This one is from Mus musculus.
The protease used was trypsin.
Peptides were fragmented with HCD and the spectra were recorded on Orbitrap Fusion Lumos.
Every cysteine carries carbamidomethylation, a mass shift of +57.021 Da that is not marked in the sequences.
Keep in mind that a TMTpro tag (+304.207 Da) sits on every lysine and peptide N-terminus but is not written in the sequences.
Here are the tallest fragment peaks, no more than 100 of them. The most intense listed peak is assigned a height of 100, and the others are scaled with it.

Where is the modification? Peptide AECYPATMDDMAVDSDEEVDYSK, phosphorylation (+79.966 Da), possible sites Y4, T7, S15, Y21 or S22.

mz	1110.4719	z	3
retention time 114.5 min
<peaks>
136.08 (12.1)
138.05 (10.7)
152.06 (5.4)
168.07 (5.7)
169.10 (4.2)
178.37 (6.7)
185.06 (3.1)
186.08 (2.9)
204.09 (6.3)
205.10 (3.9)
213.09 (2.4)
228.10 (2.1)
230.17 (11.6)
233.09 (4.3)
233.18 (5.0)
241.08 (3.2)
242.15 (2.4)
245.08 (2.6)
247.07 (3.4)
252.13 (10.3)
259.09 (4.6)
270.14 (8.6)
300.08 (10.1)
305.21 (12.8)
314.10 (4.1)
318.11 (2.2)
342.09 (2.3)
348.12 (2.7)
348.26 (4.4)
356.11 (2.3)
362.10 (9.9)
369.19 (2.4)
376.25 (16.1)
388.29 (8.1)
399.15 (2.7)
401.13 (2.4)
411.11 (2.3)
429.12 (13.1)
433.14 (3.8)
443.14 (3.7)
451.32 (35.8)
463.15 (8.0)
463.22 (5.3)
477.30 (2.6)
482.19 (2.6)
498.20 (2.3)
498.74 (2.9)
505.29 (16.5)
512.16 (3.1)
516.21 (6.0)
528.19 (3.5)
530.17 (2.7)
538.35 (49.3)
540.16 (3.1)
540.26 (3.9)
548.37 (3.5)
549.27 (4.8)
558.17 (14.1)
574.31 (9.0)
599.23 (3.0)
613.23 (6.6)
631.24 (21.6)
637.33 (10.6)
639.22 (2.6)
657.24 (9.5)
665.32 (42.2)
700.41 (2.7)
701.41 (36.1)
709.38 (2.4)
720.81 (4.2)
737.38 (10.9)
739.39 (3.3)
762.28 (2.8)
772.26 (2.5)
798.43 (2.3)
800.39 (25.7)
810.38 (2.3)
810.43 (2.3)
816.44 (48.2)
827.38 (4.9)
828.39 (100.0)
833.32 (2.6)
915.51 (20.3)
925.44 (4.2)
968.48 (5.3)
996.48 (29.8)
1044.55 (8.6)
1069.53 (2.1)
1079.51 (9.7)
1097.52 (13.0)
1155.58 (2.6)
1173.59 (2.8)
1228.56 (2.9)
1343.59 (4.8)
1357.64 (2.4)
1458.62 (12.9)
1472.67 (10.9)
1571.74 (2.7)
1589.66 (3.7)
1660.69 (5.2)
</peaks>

With the modification on S15 there is a fit to y3 at 701.41, y4 at 816.44 and y5 at 915.51; with it on Y21 there is not. Localization to S15 is in line with y2 at 538.35, y3 at 701.41 and y4 at 816.44; localization to S22 is not. Localization to S15 is in line with b7 at 1097.52, b10 at 1458.62 and b12 at 1660.69; localization to T7 is not. The location is S15: AECYPATMDDMAVDS[Phospho]DEEVDYSK.

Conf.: secure
Marked peaks: imm. Y at 136.08; internal PA at 169.10; internal TM-28 at 205.10; internal TM at 233.09; internal EE-18 at 241.08; internal DE at 245.08; internal MD at 247.07; internal PAT-18 at 252.13; internal EE at 259.09; internal PAT at 270.14; tag ion at 305.21; internal DMA at 318.11; internal TMD at 348.12; a1 at 348.26; internal MDD at 362.10; b1 at 376.25; internal DDMA at 433.14; y1 at 451.32; internal TMDD at 463.15; a2 at 477.30; b2 at 505.29; internal PATMD at 516.21; y2 at 538.35; internal PATMDD at 631.24; a3 at 637.33; b3 at 665.32; y3 at 701.41; y4-18 at 798.43; a4 at 800.39; b4-18 at 810.38; y4 at 816.44; b4 at 828.39; y5 at 915.51; b5 at 925.44; a6 at 968.48; b6 at 996.48; y6 at 1044.55; a7 at 1069.53; b7-18 at 1079.51; b7 at 1097.52; y7-18 at 1155.58; y7 at 1173.59; b8 at 1228.56; b9 at 1343.59; y9-98 at 1357.64; b10 at 1458.62; y10-98 at 1472.67; y11-98 at 1571.74; b11 at 1589.66; b12 at 1660.69